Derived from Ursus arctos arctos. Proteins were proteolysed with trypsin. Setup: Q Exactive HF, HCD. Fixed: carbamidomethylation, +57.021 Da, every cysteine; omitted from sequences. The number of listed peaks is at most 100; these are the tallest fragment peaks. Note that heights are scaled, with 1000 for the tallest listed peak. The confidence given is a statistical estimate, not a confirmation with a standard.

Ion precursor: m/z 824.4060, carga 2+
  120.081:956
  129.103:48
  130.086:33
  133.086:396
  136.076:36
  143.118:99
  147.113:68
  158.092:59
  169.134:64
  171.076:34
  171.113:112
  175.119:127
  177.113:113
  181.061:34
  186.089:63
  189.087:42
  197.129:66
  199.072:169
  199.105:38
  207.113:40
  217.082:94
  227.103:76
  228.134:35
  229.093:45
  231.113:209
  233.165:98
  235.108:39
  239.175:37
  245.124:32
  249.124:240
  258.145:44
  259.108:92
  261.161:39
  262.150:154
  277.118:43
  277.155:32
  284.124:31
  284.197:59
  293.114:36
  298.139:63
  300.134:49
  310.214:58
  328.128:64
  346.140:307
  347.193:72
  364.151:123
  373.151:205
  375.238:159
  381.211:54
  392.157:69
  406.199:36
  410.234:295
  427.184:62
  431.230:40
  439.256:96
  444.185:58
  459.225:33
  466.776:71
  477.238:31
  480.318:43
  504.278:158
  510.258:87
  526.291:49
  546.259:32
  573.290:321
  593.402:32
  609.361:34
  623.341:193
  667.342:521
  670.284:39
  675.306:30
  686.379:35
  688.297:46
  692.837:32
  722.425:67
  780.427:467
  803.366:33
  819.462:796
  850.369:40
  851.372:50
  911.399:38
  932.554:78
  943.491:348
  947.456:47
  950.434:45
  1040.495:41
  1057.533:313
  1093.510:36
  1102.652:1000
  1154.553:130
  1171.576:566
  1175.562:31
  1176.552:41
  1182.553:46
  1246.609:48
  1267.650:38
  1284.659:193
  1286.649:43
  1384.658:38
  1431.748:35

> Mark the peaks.
ion	m/z
y1	175.119
y2	262.150
y3	375.238
y4	504.278
y5	667.342
y6	780.427
y7	943.491
y8	1057.533
y9	1171.576
y10	1284.659
b2	217.082
b3	364.151
b4	477.238
y1-NH3	158.092
y2-NH3	245.124
y9-NH3	1154.553
b2-H2O	199.072
b3-H2O	346.140
b4-H2O	459.225
b6-NH3	688.297
b7-H2O	850.369
a2	189.087
int(SF-CO)	207.113
int(LN)	228.134
int(NN)	229.093
int(FL-CO)	233.165
int(SF)	235.108
int(FL)	261.161
int(YI)	277.155
int(YE)	293.114
int(NNY)	392.157
int(IYE)	406.199
Imm-F	120.081
Imm-Y	136.076

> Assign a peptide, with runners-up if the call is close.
{"ESFLNNYIYEISR": "99%"}
Probably co-isolated: EFNAETFTFHADLCTLPEAEK/3 at m/z 824.05, with y1 147.113, b2 277.118, y3 347.193, y5 573.290, y8 947.456, y10 1175.562, y11 1246.609